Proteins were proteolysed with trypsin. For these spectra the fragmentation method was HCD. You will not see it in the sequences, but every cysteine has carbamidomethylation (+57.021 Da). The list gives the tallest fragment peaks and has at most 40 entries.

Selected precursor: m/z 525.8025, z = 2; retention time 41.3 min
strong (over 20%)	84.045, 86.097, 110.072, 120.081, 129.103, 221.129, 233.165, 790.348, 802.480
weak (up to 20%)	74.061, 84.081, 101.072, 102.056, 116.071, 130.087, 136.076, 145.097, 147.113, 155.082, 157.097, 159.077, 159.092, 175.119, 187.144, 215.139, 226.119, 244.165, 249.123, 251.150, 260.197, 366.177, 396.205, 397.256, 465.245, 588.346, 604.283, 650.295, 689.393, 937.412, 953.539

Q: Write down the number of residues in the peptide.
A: Residues: 9.

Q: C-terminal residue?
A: It is arginine (R).

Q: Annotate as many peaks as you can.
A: 175.119 y1 +R; 588.346 y5; 689.393 y6 +T; 802.480 y7 +L; 249.123 b2 +TF; 74.061 a1; 221.129 a2; 187.144 internal LT-CO; 215.139 internal LT; 84.045 imm. Q-NH3; 86.097 imm. L/I; 101.072 imm. Q; 120.081 imm. F

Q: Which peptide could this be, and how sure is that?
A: TFLTQTLAR
Est. probability: 99%